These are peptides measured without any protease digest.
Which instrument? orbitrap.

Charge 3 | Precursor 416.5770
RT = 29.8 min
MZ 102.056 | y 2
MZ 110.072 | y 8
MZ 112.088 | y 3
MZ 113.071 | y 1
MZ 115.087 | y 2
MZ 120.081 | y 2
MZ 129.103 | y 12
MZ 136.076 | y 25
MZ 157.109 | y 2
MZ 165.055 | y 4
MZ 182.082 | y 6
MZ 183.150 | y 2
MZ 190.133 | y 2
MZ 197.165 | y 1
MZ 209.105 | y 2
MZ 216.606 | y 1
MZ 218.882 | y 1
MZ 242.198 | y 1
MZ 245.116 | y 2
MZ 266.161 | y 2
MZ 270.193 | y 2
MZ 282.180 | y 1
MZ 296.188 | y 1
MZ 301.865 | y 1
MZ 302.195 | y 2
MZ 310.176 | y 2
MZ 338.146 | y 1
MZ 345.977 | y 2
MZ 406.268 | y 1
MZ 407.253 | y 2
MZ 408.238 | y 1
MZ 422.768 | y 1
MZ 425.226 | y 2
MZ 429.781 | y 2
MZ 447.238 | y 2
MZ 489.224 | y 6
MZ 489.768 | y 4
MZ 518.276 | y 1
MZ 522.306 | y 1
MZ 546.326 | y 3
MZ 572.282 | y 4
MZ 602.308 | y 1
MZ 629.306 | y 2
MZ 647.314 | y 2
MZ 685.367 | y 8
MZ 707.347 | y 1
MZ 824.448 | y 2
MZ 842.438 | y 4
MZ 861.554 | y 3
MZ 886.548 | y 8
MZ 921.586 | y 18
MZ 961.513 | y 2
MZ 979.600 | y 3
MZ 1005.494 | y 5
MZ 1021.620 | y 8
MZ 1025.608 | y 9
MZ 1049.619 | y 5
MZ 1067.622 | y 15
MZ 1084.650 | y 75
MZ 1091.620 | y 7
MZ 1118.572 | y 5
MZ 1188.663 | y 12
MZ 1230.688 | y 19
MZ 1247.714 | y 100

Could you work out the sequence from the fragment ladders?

Taking the precursor at m/z 416.5770 with its charge of 3+, we get a neutral mass of 1246.709 Da.

The y ladder begins at 19.018 (water plus a proton) and is read from the C-terminus:
y1 182.082: +163.064 = Y
y(n) 572.282: +390.200 = a gap, left open
y(n) 685.367: +113.085 = L/I
y(n) 1091.620: +406.253 = a gap, left open
MH+ - last y ion: 156.10 = R

Stepping through the b ions from the N-terminus, beginning from a proton (1.007):
b2 270.193: +269.186 = a gap, perhaps L/I + R
b3 407.253: +137.060 = H

The complement of y 1091.620 lies 113.09 from b 270.193: L/I
The complement of y 685.367 lies 156.10 from b 407.253: R

These singly charged ions give only part of the sequence: RLHRL(390.200 Da)Y. Read L as L or I.

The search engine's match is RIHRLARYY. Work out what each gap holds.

390.200 Da is ARY, whose residues add up to 390.202.
The peptide's calculated mass is 1246.705 Da.

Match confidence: 99%
Matched peaks: 110.07 [imm H], 112.09 [imm R-NH3], 136.08 [imm Y], 182.08 [y1], 242.20 [a2], 270.19 [b2], 282.18 [b4++], 407.25 [b3], 489.77 [y7++], 546.33 [b4-NH3], 572.28 [y4], 685.37 [y5], 824.45 [y6-NH3], 886.55 [b7-NH3], 1049.62 [b8-NH3], 1091.62 [y8], 1247.71 [precursor]